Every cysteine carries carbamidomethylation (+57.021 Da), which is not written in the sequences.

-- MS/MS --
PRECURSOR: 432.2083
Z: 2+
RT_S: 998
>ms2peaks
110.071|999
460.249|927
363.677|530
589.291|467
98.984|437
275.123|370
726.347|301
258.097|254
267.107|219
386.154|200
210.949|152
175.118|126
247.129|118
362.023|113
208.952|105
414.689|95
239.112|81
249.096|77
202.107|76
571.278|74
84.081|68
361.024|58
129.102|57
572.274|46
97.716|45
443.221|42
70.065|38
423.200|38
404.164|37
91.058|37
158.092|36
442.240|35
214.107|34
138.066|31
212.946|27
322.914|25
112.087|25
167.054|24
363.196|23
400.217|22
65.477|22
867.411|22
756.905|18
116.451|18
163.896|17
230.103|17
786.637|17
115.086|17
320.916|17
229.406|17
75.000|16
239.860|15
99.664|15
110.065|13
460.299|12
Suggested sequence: HHEPSTR (99%)
Modifications: none | Protein's organism: Homo sapiens | Observed mass: 862.402 Da
Ion assignments:
175.12 → y1
363.20 → y3
460.25 → y4
589.29 → y5
726.35 → y6
363.68 → y6^2
275.12 → b2
404.16 → b3
158.09 → y1-NH3
442.24 → y4-H2O
443.22 → y4-NH3
571.28 → y5-H2O
386.15 → b3-H2O
247.13 → a2
423.20 → precursor-H2O^2
239.11 → int. HE-CO
249.10 → int. HE-H2O
267.11 → int. HE
70.07 → imm(P)
110.07 → imm(H)
112.09 → imm(R-NH3)

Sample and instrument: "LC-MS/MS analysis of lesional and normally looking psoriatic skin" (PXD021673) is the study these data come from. The analysed material came from Homo sapiens. The sample: material: healthy skin; clinical group: healthy volunteer. The protein sample was treated with trypsin for digestion. Spectra were recorded on Q Exactive using HCD fragmentation.